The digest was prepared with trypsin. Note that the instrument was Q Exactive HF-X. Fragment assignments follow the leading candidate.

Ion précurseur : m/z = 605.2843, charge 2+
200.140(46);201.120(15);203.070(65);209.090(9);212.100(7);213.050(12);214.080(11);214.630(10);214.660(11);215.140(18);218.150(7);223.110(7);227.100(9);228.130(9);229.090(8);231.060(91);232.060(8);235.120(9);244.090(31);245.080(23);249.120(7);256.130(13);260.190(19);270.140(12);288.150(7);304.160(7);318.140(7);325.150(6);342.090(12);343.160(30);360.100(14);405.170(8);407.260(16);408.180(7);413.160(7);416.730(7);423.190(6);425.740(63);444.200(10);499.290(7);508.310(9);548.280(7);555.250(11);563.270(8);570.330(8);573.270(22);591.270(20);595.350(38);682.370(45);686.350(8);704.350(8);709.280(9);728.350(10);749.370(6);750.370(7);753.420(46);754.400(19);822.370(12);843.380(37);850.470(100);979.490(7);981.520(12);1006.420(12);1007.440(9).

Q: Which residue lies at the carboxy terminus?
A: Lysine [K].

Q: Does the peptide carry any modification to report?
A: None to report.

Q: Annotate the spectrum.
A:
y8	850.470
b2	231.060
a2	203.070
y8^2	425.740
y7	753.420
y6	682.370
y5	595.350
internal PASS	343.160
internal PASSTF	591.270
y3	407.260
b3	360.100
internal PAS	256.130
b3-H2O	342.090
b2-H2O	213.050
internal EP	227.100
internal EP-H2O	209.090
y4	508.310
y9	979.490
y8-H2O^2	416.730
internal TF	249.120

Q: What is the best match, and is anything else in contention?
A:
1. DDEPASSTFIK: 99%

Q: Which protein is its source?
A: Small ribosomal subunit protein uS15m (Mrps15, Q5XI37), residues 63 to 73.

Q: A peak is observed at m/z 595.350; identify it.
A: m/z 595.350 is assigned as y5, that is, the last 5 residues (STFIK), charge 1+.

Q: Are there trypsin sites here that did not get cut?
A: No site was missed.

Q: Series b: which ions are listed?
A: b2 and b3.